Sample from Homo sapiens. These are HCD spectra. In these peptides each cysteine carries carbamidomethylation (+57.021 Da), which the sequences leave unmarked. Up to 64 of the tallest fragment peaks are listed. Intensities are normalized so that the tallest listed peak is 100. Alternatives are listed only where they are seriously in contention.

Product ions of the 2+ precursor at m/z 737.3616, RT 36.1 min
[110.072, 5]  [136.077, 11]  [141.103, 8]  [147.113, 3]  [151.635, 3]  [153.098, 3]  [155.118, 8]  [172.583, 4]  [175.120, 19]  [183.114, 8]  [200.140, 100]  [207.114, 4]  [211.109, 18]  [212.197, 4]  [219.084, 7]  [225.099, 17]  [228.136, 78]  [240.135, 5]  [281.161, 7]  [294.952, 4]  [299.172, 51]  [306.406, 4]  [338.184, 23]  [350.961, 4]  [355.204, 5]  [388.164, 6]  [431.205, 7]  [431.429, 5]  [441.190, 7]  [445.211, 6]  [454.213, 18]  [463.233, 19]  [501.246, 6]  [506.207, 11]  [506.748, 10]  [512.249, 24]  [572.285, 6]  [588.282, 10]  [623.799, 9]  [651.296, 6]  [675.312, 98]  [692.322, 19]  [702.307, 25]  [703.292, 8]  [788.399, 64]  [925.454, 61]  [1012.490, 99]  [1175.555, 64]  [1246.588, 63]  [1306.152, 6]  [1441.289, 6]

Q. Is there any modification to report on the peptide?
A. No modification to report.

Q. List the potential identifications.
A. NIAYSHIYSSYR
How sure: very high

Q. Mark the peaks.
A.
175.120: y1
338.184: y2
512.249: y4
675.312: y5
788.399: y6
925.454: y7
463.233: y7^2
1012.490: y8
506.748: y8^2
1175.555: y9
588.282: y9^2
1246.588: y10
623.799: y10^2
228.136: b2
299.172: b3
211.109: b2-NH3
281.161: b3-H2O
445.211: b4-NH3
200.140: a2
225.099: SH internal
388.164: YSH internal
501.246: YSHI internal
110.072: H immonium
136.077: Y immonium